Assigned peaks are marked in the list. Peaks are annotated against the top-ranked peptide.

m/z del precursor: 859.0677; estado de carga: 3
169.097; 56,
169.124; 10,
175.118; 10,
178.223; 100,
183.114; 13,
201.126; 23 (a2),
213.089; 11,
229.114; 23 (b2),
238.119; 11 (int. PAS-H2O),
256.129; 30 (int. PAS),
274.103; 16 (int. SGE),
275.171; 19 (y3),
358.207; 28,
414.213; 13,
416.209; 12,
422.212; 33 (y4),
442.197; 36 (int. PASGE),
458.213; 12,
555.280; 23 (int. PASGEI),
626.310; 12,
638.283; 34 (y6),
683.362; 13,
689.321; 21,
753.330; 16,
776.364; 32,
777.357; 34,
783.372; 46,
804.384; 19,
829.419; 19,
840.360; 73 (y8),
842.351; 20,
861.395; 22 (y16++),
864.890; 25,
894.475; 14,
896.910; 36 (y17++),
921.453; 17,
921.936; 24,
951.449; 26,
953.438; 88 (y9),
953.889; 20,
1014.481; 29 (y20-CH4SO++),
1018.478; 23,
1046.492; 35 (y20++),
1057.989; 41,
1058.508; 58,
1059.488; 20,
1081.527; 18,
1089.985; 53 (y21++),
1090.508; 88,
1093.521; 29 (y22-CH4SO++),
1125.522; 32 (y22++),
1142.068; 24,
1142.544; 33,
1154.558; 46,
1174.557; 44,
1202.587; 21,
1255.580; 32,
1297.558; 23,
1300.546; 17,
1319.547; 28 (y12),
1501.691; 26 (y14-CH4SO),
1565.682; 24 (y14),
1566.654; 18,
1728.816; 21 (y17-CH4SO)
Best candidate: IDPASGEIAGVFVSEQLSDTDM[+15.9949]GAK plus a sodium ion in place of a proton (+21.982 Da), site not determined
Probability correct: 0.90
Lower-ranked matches: n/a
Protein: Uncharacterized protein (I4F81_007518, A0ACC3C4B0) | Observed mass: 2574.181 Da

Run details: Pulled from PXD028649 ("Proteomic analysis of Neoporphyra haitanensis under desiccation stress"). The sample derives from Pyropia haitanensis. The study asks how the intertidal red alga Neoporphyra haitanensis responds at the protein level to desiccation and rehydration cycling. Thalli were air-dried to set relative water contents and then rehydrated. These runs compare fully hydrated thalli with thalli dried to 5% relative water content, using label-free proteomics. The sample: material: thalli; treatment: hydrated (control). Proteolytic enzyme: trypsin. Fragmentation: HCD; instrument: Orbitrap Fusion Lumos.